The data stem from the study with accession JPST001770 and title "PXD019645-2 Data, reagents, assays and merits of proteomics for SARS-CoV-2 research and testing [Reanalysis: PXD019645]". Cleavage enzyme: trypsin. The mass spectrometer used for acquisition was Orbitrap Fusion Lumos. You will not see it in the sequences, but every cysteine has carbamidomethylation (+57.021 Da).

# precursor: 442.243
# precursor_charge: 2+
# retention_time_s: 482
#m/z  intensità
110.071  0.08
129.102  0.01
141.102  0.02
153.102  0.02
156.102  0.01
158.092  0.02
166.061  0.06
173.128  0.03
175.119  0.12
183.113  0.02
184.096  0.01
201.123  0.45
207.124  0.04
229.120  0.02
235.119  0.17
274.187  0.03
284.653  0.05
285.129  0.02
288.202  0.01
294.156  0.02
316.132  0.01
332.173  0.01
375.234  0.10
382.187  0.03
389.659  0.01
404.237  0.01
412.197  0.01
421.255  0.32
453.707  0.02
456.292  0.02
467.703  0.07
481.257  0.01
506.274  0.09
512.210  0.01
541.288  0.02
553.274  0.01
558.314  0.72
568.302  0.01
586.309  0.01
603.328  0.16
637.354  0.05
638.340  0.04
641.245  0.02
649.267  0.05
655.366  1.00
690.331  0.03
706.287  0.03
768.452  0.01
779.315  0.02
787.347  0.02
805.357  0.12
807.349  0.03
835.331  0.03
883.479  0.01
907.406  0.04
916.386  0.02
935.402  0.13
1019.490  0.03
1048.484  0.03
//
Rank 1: DLPHFVR
Confidence in the match: very strong
Mods: none
Elemental formula: C41H62N12O10
Calculated mass: 882.4712 Da
Precursor neutral mass: 882.471 Da
Explained peaks: 110.07 imm H; 158.09 y1-NH3; 175.12 y1; 201.12 a2; 207.12 int. PH-CO; 229.12 b2; 235.12 int. PH; 274.19 y2; 382.19 int. PHF; 421.26 y3; 481.26 int. PHFV; 541.29 y4-NH3; 558.31 y4; 638.34 y5-NH3; 655.37 y5; 768.45 y6; 883.48 parent